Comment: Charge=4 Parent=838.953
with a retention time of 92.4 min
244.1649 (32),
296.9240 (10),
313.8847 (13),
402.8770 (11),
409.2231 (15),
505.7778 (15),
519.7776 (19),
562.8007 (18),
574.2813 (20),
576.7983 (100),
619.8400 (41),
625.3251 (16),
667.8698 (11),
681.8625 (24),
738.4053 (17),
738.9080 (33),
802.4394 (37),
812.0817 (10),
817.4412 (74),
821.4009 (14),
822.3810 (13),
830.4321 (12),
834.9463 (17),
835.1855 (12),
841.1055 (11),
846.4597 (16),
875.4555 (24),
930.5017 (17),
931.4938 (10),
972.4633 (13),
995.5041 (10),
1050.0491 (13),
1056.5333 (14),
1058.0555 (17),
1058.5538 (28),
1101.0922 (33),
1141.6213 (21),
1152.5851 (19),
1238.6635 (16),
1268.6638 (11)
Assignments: 244.16 y2 | 817.44 y8 | 409.22 y8(2+) | 1141.62 y11 | 1238.66 y12 | 619.84 y12(2+) | 875.46 y17(2+) | 1101.09 y21(2+) | 519.78 b9(2+) | 1152.59 b10 | 576.80 b10(2+) | 625.33 b11(2+) | 681.86 b12(2+) | 738.41 b13(2+) | 802.44 b14(2+) | 1058.06 b19(2+) | 1268.66 b23(2+) | 562.80 y11-17(2+) | 574.28 int(PSSSSK) | 1058.55 b19(2+)+i
Assignment: GPLRQTFTHNPLLQPGKDNPPNIPSSSSKPK
Posterior probability: 0.90
Modified residues: none; Calculated mass: 3351.7688 Da; Matched intensity: 68%; Bond coverage: 10 of 30; Species: Homo sapiens; Observed mass: 3351.783 Da

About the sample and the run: Species listed for the study: Homo sapiens and Mus musculus. Proteins were digested with trypsin. For these measurements the instrument was Q Exactive.